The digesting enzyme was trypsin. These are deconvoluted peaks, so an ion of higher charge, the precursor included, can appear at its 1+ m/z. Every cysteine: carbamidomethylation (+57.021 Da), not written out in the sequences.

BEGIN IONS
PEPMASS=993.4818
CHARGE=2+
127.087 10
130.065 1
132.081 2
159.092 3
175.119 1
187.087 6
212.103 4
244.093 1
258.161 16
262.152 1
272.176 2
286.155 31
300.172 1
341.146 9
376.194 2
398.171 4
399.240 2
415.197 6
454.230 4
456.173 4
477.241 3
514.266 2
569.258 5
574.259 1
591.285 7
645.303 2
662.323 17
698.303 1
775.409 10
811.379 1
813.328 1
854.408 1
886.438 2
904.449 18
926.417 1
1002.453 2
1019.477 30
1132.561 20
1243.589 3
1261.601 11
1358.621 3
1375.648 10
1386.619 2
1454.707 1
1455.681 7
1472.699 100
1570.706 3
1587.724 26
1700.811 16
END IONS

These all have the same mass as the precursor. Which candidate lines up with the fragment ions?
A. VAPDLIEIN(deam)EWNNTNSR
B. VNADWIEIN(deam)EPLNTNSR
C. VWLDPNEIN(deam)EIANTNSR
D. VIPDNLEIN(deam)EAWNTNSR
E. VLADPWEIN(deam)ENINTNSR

VWLDPNEIN(deam)EIANTNSR, listed as C. Tally of matched b and y ions: 5 for A, 5 for B, 19 for C, 5 for D and 6 for E.

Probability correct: 99%
Interpreted peaks:
159.09: immonium W
175.12: y1
212.10: int PN
244.09: int NE
258.16: a2
262.15: y2
272.18: int WL-28
286.16: b2
300.17: int WL
341.15: int PNE
376.19: y3
399.24: b3
415.20: int WLD
454.23: int PNEI
456.17: int DPNE
477.24: y4
514.27: b4
569.26: int PNEIN(deam)
574.26: y5-17
591.29: y5
662.32: y6
698.30: int PNEIN(deam)E
775.41: y7
854.41: b7
886.44: y8-18
904.45: y8
1002.45: y9-17
1019.48: y9
1132.56: y10
1243.59: y11-18
1261.60: y11
1358.62: y12-17
1375.65: y12
1455.68: y13-17
1472.70: y13
1570.71: y14-17
1587.72: y14
1700.81: y15